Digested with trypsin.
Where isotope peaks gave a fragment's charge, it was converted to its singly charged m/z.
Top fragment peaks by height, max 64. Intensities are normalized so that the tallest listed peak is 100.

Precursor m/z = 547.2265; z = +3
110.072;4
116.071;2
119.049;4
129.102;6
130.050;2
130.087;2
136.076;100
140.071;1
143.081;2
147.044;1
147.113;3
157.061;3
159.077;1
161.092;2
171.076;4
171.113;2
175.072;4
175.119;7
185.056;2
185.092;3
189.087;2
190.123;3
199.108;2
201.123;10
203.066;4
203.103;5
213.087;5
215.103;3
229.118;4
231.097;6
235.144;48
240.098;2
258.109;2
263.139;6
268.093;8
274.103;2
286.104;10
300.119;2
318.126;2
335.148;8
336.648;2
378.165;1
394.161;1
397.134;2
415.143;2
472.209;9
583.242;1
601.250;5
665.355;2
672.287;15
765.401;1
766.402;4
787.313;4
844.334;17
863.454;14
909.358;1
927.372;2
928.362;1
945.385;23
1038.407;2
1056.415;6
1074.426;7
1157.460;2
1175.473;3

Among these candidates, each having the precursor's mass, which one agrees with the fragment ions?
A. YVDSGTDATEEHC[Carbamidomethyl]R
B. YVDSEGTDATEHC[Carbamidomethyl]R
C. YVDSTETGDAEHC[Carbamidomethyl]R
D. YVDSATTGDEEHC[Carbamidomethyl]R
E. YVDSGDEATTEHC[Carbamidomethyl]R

C, which is YVDSTETGDAEHC[Carbamidomethyl]R. The b and y ions that match come to 7 for A, 7 for B, 14 for C, 7 for D and 7 for E.

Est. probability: 99%
Assignments: immonium Y (136.08), a2 (235.14), y8 (945.39), y7 (844.33), y5 (672.29), y3 (472.21), y2 (335.15), y9 (1074.43), y1 (175.12), y9-H2O (1056.42), TE internal (231.10), b2 (263.14), TE-H2O internal (213.09), TE-CO internal (203.10), y4 (601.25), y6 (787.31), ST-H2O internal (171.08), immonium H (110.07), DS-CO internal (175.07), DS internal (203.07), y10 (1175.47), VD internal (215.10), y8-H2O (927.37), y10-H2O (1157.46), y5^2+ (336.65), y2-NH3 (318.13), ST internal (189.09), DS-H2O internal (185.06), ST-CO internal (161.09), TGD internal (274.10), y4-H2O (583.24), y8-NH3 (928.36), TG internal (159.08), y6^2+ (394.16), b3 (378.17)